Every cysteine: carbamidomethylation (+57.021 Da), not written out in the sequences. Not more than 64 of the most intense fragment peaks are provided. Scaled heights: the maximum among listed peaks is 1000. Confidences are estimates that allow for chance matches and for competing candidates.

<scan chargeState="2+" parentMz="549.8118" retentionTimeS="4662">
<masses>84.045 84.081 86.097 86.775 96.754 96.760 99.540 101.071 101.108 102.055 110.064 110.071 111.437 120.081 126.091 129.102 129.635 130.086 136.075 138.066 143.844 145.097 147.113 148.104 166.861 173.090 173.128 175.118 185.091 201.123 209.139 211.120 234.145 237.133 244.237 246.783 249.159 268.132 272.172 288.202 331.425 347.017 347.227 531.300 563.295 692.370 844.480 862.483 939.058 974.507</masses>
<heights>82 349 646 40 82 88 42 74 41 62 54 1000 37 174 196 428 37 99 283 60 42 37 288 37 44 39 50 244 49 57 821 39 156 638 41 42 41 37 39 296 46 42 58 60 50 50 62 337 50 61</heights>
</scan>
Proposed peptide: HVTVVSELSK - 99%
Molecular formula: C48H83N13O16
Calculated monoisotopic mass: 1097.6081 Da
Share of listed intensity explained: 68%
Cleavages seen: 5 of 9
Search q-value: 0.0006
Protein: Vacuolar protein sorting-associated protein 45 (TRIADDRAFT_22566, B3RRU0)
Observed mass: 1097.609 Da
Order not shown by the fragments: H1-V2, T3-V5, S6-E7
Fragment assignments:
m/z 84.045: Imm-E-18
m/z 84.081: Imm-K-17
m/z 86.097: Imm-L/I
m/z 101.108: Imm-K
m/z 102.055: Imm-E
m/z 110.071: Imm-H
m/z 129.102: y(1)-18
m/z 130.086: y(1)-17
m/z 147.113: y(1)
m/z 173.128: VT-28 internal
m/z 201.123: VT internal
m/z 209.139: a(2)
m/z 234.145: y(2)
m/z 237.133: b(2)
m/z 347.227: y(3)
m/z 563.295: y(5)
m/z 844.480: y(8)-18
m/z 862.483: y(8)

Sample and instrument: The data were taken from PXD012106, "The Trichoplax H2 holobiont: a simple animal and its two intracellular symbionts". The sample was prepared from Trichoplax sp. H2. Sample details: material: whole animals. Digestion protease: trypsin. Fragmentation: HCD; instrument: Q Exactive.